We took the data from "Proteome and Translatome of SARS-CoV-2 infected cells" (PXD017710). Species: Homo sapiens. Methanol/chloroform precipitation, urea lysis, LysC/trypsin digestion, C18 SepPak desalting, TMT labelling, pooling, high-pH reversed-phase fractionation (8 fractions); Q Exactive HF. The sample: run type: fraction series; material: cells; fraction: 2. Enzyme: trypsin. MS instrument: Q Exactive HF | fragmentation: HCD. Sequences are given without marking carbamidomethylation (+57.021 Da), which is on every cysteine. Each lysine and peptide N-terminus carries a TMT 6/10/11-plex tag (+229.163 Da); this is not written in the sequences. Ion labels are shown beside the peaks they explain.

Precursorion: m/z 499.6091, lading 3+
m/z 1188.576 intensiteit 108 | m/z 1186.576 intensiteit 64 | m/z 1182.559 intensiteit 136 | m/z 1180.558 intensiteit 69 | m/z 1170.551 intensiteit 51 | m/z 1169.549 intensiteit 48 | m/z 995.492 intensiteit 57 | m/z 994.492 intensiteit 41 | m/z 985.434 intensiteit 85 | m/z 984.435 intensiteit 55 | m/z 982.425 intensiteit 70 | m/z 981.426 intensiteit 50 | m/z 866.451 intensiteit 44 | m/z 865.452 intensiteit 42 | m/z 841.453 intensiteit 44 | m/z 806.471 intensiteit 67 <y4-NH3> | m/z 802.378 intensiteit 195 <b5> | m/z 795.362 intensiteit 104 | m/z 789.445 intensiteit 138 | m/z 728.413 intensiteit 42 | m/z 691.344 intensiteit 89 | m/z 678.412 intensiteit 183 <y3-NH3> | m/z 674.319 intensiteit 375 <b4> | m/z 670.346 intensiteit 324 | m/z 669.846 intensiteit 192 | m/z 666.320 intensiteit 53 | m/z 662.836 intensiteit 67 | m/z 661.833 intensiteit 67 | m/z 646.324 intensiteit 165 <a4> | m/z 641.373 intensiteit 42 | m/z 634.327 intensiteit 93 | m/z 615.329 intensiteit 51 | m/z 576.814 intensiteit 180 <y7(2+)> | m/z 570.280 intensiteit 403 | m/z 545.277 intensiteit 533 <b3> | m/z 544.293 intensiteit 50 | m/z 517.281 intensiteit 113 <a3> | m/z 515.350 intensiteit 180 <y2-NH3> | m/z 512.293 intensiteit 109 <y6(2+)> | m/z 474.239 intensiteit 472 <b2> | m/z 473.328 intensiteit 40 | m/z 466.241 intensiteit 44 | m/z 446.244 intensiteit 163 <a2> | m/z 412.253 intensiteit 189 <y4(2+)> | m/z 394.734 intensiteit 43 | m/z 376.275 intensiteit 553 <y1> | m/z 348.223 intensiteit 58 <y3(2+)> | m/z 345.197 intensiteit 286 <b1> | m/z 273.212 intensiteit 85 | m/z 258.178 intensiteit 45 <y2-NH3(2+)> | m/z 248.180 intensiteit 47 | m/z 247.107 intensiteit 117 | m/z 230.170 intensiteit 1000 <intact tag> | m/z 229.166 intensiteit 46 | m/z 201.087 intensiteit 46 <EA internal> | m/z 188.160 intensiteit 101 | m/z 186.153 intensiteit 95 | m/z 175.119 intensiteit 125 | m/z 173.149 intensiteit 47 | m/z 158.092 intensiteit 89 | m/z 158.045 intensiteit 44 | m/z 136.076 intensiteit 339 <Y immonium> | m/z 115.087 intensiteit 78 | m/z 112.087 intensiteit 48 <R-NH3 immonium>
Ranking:
1. DEAEQYRK [confident]
Mods: only the fixed ones | Elemental formula: C59[13C]8H107N15[15N]2O21 | Calculated mass: 1495.8037 Da | Mass error: +1.2 ppm | Matched intensity: 59% | Bonds covered: 6 of 7 | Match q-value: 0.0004 | Source protein: Splicing factor 3B subunit 1 (SF3B1, O75533) | Location: 859-866 | Species: Homo sapiens | Stretches of unproven order: Y6-R7